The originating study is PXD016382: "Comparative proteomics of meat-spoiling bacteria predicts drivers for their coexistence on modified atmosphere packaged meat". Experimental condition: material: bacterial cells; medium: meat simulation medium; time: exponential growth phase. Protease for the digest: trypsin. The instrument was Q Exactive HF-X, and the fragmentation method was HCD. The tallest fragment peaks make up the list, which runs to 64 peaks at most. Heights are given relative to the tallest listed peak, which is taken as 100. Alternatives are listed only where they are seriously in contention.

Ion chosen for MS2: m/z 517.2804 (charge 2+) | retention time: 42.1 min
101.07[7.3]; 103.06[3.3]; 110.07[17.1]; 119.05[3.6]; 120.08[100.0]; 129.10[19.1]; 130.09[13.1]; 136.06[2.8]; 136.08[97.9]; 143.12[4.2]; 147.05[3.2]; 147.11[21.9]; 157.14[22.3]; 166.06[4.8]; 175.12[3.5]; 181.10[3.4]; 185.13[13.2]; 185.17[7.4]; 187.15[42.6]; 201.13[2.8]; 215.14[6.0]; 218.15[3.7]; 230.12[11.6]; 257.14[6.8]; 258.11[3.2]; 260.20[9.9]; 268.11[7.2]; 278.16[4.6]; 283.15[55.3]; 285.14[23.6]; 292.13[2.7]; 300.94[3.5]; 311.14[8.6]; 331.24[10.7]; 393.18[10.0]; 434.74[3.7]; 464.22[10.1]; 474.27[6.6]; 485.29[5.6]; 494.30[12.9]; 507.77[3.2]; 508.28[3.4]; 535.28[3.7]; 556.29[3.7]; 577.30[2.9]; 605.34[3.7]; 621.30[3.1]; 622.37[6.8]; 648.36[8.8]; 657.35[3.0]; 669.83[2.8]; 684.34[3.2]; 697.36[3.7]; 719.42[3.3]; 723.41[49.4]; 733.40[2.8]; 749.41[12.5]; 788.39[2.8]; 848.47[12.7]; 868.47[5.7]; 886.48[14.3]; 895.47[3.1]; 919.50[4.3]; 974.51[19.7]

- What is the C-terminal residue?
  Lysine, symbol K.

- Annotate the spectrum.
  - y1, 147.11
- y2, 260.20
- y3, 331.24
- y4, 494.30
- y5, 622.37
- y6, 723.41
- y7, 886.48
- b2, 311.14
- y1-H2O, 129.10
- y1-NH3, 130.09
- y5-NH3, 605.34
- y7-H2O, 868.47
- y7-H2O 2+, 434.74
- a2, 283.15
- parent-H2O 2+, 508.28
- AL-CO internal, 157.14
- AL internal, 185.13
- TQ internal, 230.12
- QY internal, 292.13
- YTQ internal, 393.18
- TQYA internal, 464.22
- immonium Q, 101.07
- immonium F, 120.08
- immonium Y, 136.08

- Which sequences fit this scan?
  FYTQYALK (prob. 0.99)